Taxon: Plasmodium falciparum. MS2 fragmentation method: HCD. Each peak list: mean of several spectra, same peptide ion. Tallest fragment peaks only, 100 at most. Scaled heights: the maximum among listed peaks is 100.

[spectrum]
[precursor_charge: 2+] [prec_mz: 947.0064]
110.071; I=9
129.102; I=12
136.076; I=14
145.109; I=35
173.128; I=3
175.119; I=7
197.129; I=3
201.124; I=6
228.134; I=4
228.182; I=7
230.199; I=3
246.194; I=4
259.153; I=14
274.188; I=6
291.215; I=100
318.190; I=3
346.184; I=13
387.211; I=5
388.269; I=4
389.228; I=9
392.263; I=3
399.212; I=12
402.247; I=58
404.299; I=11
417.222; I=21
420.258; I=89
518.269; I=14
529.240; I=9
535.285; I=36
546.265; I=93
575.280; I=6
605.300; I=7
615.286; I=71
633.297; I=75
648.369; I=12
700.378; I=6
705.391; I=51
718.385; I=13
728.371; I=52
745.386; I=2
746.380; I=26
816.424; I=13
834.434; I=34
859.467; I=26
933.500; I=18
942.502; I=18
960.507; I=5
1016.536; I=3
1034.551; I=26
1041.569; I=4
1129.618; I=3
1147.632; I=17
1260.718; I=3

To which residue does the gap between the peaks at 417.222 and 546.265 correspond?
Peak-to-peak difference 129.043; matches glutamate (E), residue mass 129.043.

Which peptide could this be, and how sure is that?
  (+144.10)-NSAESILTVEGLDEK(+144.10): 99%

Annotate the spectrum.
145.109: whole tag, 173.128: int SI-CO, 201.124: int SI, 259.153: b1, 274.188: y1-NH3, 291.215: y1, 318.190: a2, 346.184: b2, 389.228: a3, 399.212: b3-H2O, 402.247: y2-H2O, 417.222: b3, 420.258: y2, 518.269: a4, 529.240: b4-NH3, 535.285: y3, 546.265: b4, 605.300: a5, 615.286: b5-H2O, 633.297: b5, 648.369: y4, 705.391: y5, 718.385: a6, 728.371: b6-H2O, 746.380: b6, 816.424: y6-H2O, 834.434: y6, 859.467: b7, 933.500: y7, 942.502: b8-H2O, 960.507: b8, 1016.536: y8-H2O, 1034.551: y8, 1041.569: b9-H2O, 1129.618: y9-H2O, 1147.632: y9, 1260.718: y10

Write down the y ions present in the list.
y1, y2, y3, y4, y5, y6, y7, y8, y9 and y10.